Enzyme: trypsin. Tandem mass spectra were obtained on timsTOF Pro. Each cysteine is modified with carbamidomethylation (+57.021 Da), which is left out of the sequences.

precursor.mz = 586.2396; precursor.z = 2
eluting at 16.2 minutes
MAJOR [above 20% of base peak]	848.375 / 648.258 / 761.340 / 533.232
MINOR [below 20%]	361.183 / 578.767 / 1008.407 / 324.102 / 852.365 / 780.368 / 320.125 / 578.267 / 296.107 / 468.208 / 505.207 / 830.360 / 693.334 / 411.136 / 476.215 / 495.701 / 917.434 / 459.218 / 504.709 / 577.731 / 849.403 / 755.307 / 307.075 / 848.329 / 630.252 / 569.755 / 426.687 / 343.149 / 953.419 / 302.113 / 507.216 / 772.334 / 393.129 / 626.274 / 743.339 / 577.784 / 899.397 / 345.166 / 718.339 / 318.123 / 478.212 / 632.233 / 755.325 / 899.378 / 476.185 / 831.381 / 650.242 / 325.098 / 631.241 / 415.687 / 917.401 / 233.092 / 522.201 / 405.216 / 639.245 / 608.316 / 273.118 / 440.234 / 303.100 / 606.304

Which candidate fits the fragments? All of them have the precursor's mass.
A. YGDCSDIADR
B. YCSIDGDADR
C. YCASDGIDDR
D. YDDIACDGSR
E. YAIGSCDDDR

Option B, YCSIDGDADR. Matched ions (b and y): 3 for A, 11 for B, 4 for C, 3 for D and 3 for E.

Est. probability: 0.99
Fragment annotation: 273.118 [y2-NH3], 296.107 [a2], 324.102 [b2], 361.183 [y3], 411.136 [b3], 415.687 [y8-H2O(2+)], 476.185 [int CSID], 476.215 [y4], 495.701 [y9-H2O(2+)], 504.709 [y9(2+)], 533.232 [y5], 577.731 [precursor-NH3(2+)], 630.252 [y6-H2O], 639.245 [b5], 648.258 [y6], 743.339 [y7-H2O], 761.340 [y7], 830.360 [y8-H2O], 848.375 [y8], 1008.407 [y9]
Likely co-fragmented peptide: GCTPESCGFR [z=2] - 626.274 [y5], 632.233 [b6], 852.365 [y7], 953.419 [y8]